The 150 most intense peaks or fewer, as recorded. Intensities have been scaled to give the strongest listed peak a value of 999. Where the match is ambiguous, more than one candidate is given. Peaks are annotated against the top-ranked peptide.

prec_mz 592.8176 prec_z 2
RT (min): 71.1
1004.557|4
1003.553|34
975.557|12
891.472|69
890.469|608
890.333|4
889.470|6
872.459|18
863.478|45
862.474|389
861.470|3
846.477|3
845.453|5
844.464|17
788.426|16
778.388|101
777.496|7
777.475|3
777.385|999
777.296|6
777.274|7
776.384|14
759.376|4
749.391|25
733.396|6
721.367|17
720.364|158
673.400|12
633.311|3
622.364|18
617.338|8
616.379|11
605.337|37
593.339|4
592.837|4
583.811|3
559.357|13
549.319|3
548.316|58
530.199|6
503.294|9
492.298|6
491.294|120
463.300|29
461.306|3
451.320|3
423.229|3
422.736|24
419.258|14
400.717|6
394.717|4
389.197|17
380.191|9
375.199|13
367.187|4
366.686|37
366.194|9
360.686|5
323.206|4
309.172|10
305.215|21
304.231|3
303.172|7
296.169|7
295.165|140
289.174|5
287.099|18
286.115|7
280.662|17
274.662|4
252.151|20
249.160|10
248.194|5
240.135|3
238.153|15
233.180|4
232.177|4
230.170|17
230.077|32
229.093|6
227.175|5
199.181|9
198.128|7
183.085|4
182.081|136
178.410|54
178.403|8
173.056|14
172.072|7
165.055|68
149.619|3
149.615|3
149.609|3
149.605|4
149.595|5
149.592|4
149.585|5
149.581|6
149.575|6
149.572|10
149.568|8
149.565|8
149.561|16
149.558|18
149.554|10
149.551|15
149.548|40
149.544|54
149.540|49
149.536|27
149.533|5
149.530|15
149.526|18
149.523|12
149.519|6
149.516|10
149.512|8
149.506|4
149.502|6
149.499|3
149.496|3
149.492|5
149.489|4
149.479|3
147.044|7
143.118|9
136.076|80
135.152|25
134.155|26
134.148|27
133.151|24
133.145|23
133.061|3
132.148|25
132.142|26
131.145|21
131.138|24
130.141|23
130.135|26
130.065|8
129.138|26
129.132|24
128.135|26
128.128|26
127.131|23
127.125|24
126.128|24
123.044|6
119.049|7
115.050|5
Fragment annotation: 115.05 [internal-GG] | 126.13 [reporter ion] | 127.13 [reporter ion] | 127.13 [reporter ion] | 128.13 [reporter ion] | 128.14 [reporter ion] | 129.13 [reporter ion] | 129.14 [reporter ion] | 130.14 [reporter ion] | 130.14 [reporter ion] | 131.14 [reporter ion] | 131.15 [reporter ion] | 132.14 [reporter ion] | 132.15 [reporter ion] | 133.15 [reporter ion] | 133.15 [reporter ion] | 134.15 [reporter ion] | 134.16 [reporter ion] | 135.15 [reporter ion] | 136.08 [immonium Y] | 173.06 [internal-GD] | 182.08 [y1+] | 183.09 [y1+ 13C] | 199.18 [internal-LL-CO] | 227.18 [internal-LL] | 230.08 [internal-GGD] | 287.10 [internal-GGDG] | 295.17 [y2+] | 296.17 [y2+ 13C] | 305.22 [whole tag] | 463.30 [a1+] | 491.29 [b1+] | 492.30 [b1+ 13C] | 548.32 [b2+] | 549.32 [b2+ 13C] | 583.81 [precursor-H2O++] | 605.34 [b3+] | 720.36 [b4+] | 721.37 [b4+ 13C] | 749.39 [a5+] | 759.38 [b5-H2O+] | 777.39 [b5+] | 778.39 [b5+ 13C] | 862.47 [a6+] | 863.48 [a6+ 13C] | 872.46 [b6-H2O+] | 890.47 [b6+] | 891.47 [b6+ 13C] | 975.56 [a7+] | 1003.55 [b7+] | 1004.56 [b7+ 13C]
Candidate: [TMTpro]-WGGDGLLY, almost certain, 99%
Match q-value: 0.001
Protein match: Notchless protein homolog 1 (NLE1, Q9NVX2)
Taxon: Homo sapiens
Measured neutral mass: 1183.621 Da

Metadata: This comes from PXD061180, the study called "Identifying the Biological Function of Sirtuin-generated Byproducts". Material from Homo sapiens was analysed. HCT116 NP-40 lysates treated 30 min with 1 mM metabolite or water, heated 48-58 °C, soluble fraction pooled, SP3 trypsin/LysC digestion, TMTpro labelling, basic RP fractionation (12 fractions), nanoLC-MS/MS on Orbitrap Fusion Lumos, HCD MS2. Sample details: strain: HCT116; material: cell lysate; extract: soluble fraction after 48-58 °C heat gradient; multiplexed treatments: water control, O-acetyl-ADP-ribose, ADP-ribose, nicotinamide, NAD, AMP (1 mM each). Digestion: trypsin. The measurements used Orbitrap Fusion Lumos as the mass spectrometer and HCD for fragmentation.